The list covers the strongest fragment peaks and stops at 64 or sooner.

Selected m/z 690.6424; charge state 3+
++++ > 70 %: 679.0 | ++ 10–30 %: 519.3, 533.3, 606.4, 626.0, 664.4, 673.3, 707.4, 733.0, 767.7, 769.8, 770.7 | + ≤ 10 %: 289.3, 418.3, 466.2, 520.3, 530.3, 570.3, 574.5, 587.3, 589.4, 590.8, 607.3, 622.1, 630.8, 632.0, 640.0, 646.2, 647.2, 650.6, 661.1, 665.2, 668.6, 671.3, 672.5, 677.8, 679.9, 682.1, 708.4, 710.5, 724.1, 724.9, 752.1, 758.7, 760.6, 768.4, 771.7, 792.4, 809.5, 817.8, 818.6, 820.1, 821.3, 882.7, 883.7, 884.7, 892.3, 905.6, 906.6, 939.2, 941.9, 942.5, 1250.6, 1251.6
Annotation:
- 289.3: y2+
- 418.3: y3+
- 519.3: y4+
- 606.4: y5+
- 707.4: y6+
- 640.0: y11++
- 769.8: y13++
- 533.3: b5+
- 664.4: b6+
- 792.4: b7+
- 905.6: b8+
- 1250.6: b11+
- 626.0: b11++
- 733.0: b13++
- 760.6: y13-H2O++
- 673.3: b12-H2O++
- 724.1: b13-H2O++
- 767.7: b14-H2O++
- 520.3: y4+ isotope
- 607.3: y5+ isotope
- 665.2: b6+ isotope
- 708.4: y6+ isotope
- 906.6: b8+ isotope
- 1251.6: b11+ isotope
Likeliest peptide: ASENMMQLSEELTSTENR
Estimated probability: 99%
Close rivals: none
Molecular formula: C81H136N24O35S2; Intensity explained: 47%; Cleavages seen: 10 of 17; Observed mass: 2068.905 Da; Order not fixed by the main ion series: A1-M5, S9-E11, N17-R18

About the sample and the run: The study covers Bathymodiolus thermophilus and Bathymodiolus azoricus. The sample was digested using trypsin. Fragments were measured at unit resolution, so match them within 0.5 m/z.